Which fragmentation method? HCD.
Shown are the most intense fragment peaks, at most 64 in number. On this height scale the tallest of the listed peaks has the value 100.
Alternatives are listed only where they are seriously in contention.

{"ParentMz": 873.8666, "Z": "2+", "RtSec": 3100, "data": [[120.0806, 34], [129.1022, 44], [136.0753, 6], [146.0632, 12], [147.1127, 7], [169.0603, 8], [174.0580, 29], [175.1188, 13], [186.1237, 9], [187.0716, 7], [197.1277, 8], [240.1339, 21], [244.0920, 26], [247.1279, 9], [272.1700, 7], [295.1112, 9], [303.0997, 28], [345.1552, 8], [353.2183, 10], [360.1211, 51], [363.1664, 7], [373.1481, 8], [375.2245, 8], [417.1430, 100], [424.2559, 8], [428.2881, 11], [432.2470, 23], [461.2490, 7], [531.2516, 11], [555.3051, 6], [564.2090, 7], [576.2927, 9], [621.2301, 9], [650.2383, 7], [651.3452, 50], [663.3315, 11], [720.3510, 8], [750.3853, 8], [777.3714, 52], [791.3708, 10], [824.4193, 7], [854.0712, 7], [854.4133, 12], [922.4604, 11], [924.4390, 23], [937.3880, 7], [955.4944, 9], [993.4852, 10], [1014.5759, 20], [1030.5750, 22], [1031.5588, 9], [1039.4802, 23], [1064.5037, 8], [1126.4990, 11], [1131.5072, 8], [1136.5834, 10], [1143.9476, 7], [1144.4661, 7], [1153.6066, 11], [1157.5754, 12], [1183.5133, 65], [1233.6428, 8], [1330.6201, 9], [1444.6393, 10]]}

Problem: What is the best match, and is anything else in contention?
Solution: (+42.01)-MEGGFGSDFGGSGSGKLD - very high, 99%

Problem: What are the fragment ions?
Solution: Imm-F at 120.0806, a1 at 146.0632, internal EG-H2O at 169.0603, b1 at 174.0580, internal GK at 186.1237, internal EG at 187.0716, internal EGG at 244.0920, y2 at 247.1279, b2 at 303.0997, b3 at 360.1211, y3 at 375.2245, b4 at 417.1430, y4 at 432.2470, b5 at 564.2090, y6 at 576.2927, b6 at 621.2301, y7 at 663.3315, y8 at 720.3510, y9 at 777.3714, y10 at 924.4390, y11 at 1039.4802, y12 at 1126.4990, y13 at 1183.5133, y16 at 1444.6393